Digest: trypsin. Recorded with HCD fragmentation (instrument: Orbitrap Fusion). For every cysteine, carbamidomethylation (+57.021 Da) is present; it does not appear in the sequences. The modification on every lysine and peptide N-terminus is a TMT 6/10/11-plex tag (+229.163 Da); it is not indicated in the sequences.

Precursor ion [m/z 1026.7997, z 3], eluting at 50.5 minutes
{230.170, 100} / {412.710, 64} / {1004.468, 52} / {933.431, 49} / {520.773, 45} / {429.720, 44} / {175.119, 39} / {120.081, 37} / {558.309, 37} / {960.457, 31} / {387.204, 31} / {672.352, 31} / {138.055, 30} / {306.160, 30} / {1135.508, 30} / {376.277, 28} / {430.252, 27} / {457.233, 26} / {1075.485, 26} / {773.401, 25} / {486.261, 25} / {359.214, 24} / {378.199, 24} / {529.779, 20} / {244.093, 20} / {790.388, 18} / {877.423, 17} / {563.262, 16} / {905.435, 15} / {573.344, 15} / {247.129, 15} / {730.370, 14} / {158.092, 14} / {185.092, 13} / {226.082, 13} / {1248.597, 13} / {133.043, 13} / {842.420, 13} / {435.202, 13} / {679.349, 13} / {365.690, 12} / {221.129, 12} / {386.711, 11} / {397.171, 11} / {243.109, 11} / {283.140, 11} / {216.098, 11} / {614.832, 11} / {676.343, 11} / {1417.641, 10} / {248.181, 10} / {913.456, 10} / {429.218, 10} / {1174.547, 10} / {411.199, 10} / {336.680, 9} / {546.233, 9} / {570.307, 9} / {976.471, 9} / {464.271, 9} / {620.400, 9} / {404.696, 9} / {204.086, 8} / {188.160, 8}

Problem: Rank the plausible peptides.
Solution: EAQNTCAMLTTFNEVDM(ox)SNIQEMR (99%)

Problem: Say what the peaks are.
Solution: 120.081 is imm F, 133.043 is imm C(cam), 158.092 is y1-NH3, 175.119 is y1, 230.170 is cleaved tag, 306.160 is y2, 359.214 is b1, 430.252 is b2, 435.202 is y3, 546.233 is y4-NH3, 558.309 is b3, 563.262 is y4, 672.352 is b4, 676.343 is y5, 773.401 is b5, 790.388 is y6, 877.423 is y7, 905.435 is a6, 933.431 is b6, 960.457 is y8-CH4SO, 976.471 is a7, 1004.468 is b7, 1075.485 is y9-CH4SO, 1135.508 is b8, 1174.547 is y10-CH4SO, 1248.597 is b9, 1417.641 is y12-CH4SO

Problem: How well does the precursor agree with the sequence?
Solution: The error is +0.2 ppm, given a calculated m/z of 1026.7995.

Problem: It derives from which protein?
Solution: Dihydrolipoyllysine-residue succinyltransferase component of 2-oxoglutarate dehydrogenase complex, mitochondrial (Dlst, Q01205), residues 241 to 264.